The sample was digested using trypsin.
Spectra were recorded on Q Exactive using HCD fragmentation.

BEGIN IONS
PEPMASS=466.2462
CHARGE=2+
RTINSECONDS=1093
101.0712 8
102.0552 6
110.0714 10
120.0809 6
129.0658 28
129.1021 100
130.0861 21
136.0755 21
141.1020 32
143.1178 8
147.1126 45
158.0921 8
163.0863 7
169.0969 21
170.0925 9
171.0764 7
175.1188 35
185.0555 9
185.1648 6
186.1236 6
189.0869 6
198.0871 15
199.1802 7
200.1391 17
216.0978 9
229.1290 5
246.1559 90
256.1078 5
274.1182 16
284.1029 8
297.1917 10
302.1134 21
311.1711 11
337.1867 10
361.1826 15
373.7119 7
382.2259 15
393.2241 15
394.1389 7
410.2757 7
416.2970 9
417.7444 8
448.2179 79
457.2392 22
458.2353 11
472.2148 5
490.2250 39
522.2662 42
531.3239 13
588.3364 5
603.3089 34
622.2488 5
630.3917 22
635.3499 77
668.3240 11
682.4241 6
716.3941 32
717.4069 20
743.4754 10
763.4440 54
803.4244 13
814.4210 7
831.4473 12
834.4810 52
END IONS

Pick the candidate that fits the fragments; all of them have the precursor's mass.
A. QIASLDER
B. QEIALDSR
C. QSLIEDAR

Answer: C (QSLIEDAR).

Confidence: 99%
Assignments:
101.0712: a1
102.0552: imm. E
158.0921: y1-NH3
175.1188: y1
198.0871: b2-H2O
216.0978: b2
229.1290: y2-NH3
246.1559: y2
311.1711: b3-H2O
361.1826: y3
457.2392: p-H2O++
472.2148: y4-H2O
490.2250: y4
603.3089: y5
668.3240: b6-H2O
716.3941: y6
803.4244: y7